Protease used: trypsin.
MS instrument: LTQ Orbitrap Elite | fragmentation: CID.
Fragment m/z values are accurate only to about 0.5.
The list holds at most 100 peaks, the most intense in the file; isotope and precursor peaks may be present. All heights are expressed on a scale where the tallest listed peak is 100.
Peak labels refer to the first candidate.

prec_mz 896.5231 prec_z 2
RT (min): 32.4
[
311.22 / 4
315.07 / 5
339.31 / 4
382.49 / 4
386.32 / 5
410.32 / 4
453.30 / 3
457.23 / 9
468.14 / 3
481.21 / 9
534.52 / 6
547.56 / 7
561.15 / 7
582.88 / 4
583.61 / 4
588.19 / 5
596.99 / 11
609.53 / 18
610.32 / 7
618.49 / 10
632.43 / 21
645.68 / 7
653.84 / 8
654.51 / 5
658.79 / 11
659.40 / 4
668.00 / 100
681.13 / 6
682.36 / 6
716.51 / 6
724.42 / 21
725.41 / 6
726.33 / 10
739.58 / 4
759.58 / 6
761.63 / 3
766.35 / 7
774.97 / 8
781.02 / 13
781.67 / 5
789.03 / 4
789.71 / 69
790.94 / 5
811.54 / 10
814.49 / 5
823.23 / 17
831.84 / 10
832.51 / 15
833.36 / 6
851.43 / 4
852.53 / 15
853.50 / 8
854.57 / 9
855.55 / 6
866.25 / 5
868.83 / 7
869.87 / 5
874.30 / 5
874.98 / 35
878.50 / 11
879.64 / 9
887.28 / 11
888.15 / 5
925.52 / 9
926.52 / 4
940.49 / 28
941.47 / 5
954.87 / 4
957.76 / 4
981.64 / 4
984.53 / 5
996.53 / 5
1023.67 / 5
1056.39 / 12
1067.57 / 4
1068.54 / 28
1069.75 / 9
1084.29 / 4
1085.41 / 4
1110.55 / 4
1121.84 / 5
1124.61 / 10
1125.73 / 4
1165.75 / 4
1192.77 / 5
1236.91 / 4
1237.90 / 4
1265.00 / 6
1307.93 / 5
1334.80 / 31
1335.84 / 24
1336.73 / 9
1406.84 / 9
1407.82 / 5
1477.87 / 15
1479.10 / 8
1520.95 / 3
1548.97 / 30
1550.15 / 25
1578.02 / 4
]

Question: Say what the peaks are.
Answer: 315.07 (y3 +APK), 386.32 (y4 +A), 457.23 (y5 +A), 724.42 (y8 +PAV), 852.53 (y9 +K), 981.64 (y10 +E), 1110.55 (y11 +E), 1578.02 (y15), 789.71 (y15^2), 682.36 (b6), 811.54 (b7 +E), 940.49 (b8 +E), 1068.54 (b9 +K), 1165.75 (b10 +P), 1406.84 (b13 +AVA), 1477.87 (b14 +A), 1548.97 (b15 +A), 774.97 (b15^2), 654.51 (a6), 725.41 (y8 isotope), 853.50 (y9 isotope), 941.47 (b8 isotope), 1407.82 (b13 isotope), 1550.15 (b15 isotope)

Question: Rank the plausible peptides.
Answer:
* TIPITREEKPAVAAAPK | 99%

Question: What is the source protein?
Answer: Alpha-crystallin B chain (Cryab, P23927), residues 158 to 174.

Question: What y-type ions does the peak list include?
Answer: y3, y4, y5, y8, y9, y10, y11 and y15.